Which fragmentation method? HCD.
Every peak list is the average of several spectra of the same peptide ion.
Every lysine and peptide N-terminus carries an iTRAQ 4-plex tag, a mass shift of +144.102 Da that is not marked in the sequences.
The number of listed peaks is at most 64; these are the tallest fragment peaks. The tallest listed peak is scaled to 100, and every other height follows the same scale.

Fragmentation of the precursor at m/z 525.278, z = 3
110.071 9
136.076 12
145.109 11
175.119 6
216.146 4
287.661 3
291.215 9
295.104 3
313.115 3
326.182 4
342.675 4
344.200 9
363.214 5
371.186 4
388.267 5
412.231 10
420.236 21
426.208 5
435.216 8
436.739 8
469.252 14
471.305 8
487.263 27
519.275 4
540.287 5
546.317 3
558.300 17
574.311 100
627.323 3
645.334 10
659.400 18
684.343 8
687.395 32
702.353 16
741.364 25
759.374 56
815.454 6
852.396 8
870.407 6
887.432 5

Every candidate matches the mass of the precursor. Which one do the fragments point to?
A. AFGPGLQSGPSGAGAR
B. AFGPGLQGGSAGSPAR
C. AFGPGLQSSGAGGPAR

Answer: B
b and y ions matched in the spectrum: 9 for A, 13 for B and 9 for C.

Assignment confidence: very strong, 99%
Ions assigned: 145.109 (cleaved tag); 175.119 (y1); 216.146 (b1); 326.182 (y3-NH3); 342.675 (y8-H2O++); 363.214 (b2); 371.186 (y9-H2O++); 412.231 (y4-H2O); 420.236 (b3); 435.216 (y10-H2O++); 469.252 (y5-H2O); 487.263 (y5); 519.275 (precursor-H2O+++); 540.287 (y6-H2O); 546.317 (a5); 558.300 (y6); 574.311 (b5); 627.323 (y7-H2O); 645.334 (y7); 659.400 (a6); 684.343 (y8-H2O); 687.395 (b6); 702.353 (y8); 741.364 (y9-H2O); 759.374 (y9); 815.454 (b7); 870.407 (y10-NH3); 887.432 (y10)